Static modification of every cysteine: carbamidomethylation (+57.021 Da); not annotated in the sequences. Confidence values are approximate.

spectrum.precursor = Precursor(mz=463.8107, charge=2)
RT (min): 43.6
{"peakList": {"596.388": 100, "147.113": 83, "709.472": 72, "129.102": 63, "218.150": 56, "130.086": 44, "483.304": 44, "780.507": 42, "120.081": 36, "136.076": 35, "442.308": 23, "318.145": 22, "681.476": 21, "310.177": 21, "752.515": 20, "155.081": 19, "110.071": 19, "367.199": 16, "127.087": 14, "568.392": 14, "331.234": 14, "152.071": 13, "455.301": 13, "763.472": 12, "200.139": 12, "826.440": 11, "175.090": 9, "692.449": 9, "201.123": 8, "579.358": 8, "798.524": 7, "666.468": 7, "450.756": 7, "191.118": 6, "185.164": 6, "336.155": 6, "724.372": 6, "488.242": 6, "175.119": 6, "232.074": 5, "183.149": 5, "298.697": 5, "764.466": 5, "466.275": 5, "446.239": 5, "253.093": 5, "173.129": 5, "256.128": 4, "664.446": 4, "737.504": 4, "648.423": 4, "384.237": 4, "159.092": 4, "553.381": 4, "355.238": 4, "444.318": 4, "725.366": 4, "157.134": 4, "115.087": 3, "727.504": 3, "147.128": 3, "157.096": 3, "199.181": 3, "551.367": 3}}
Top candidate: [+43.0058]-RALVILAK
Estimated confidence: high, 85%
Molecular formula: C42H79N13O10
Calculated monoisotopic mass: 925.6073 Da
Explained intensity: 63%
Bonds covered: 6 of 7
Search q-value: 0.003
Order not fixed by the main ion series: A2-L3
Peaks accounted for:
147.113  y1
218.150  y2
331.234  y3
444.318  y4
727.504  y7
384.237  b3
483.304  b4
596.388  b5
298.697  b5 2+
709.472  b6
355.238  b6 2+
780.507  b7
129.102  y1-H2O
130.086  y1-NH3
200.139  y2-H2O
201.123  y2-NH3
466.275  b4-NH3
579.358  b5-NH3
692.449  b6-NH3
568.392  a5
681.476  a6
752.515  a7
455.301  precursor-NH3 2+

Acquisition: Organisms in this study: Homo sapiens and Mus musculus. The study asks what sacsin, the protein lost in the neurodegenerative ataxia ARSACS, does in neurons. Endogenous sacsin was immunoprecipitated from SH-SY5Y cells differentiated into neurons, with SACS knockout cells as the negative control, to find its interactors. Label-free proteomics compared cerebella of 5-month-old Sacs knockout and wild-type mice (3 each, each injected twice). The sample: strain: C57BL/6; material: cerebellum; genotype: Sacs knockout; extract: whole tissue lysate (8 M urea); method: Orbitrap Exploris 480. Enzymatic digestion was performed using trypsin. The fragmentation method was HCD.